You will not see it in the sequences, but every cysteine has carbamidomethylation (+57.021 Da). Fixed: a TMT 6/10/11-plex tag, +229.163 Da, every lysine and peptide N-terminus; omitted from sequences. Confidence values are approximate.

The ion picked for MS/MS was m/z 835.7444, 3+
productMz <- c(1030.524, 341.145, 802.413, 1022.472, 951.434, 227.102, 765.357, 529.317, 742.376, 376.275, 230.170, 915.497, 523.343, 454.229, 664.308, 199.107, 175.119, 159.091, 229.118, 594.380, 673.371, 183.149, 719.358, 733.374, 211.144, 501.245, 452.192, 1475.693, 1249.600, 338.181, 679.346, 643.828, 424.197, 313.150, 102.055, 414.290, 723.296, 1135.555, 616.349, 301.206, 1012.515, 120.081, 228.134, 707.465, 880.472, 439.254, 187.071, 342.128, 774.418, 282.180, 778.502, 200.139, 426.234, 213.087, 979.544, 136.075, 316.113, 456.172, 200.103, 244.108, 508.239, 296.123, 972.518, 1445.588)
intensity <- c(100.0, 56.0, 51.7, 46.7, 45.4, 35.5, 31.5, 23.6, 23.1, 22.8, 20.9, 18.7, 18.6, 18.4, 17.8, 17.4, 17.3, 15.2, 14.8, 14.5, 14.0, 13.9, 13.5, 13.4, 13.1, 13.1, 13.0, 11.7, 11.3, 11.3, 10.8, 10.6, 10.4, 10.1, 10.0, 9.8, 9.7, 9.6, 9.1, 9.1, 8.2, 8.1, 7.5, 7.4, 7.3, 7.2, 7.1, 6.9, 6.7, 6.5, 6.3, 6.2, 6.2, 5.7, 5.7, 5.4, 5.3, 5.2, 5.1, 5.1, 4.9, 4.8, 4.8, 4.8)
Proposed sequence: AIDSGELDPENLAWTYYYR [firm]
Modified residues: only the fixed ones | Formula: C112[13C]4H166N25[15N]O36 | Theoretical neutral mass: 2504.2063 Da | Error: +2.0 ppm | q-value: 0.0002 | Observed mass: 2504.211 Da
Fragment annotation:
y1: 175.119
y2: 338.181
y3: 501.245
y4: 664.308
y5: 765.357
y6: 951.434
y7: 1022.472
y8: 1135.555
y9: 1249.600
y11: 1475.693
b1: 301.206
b2: 414.290
b3: 529.317
b4: 616.349
b5: 673.371
b6: 802.413
b7: 915.497
b8: 1030.524
b8-H2O: 1012.515
a6: 774.418
internal GE: 187.071
internal PE-CO: 199.107
internal NL-CO: 200.139
internal DP: 213.087
internal PE: 227.102
internal NL: 228.134
internal ID: 229.118
internal PEN: 341.145
internal DPE: 342.128
internal PENL: 454.229
internal DPEN: 456.172
imm. E: 102.055
imm. Y: 136.075
imm. W: 159.091
tag ion: 230.170

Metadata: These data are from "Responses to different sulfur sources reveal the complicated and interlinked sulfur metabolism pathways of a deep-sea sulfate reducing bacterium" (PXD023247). Taxonomy: Oceanidesulfovibrio marinus. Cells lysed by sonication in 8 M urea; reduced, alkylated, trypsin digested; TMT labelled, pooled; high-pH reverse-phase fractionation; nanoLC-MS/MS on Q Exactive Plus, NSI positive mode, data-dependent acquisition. Experimental condition: run type: fraction series; strain: CS1; material: cells. The digestion used trypsin. Spectra were recorded on Q Exactive Plus using HCD fragmentation.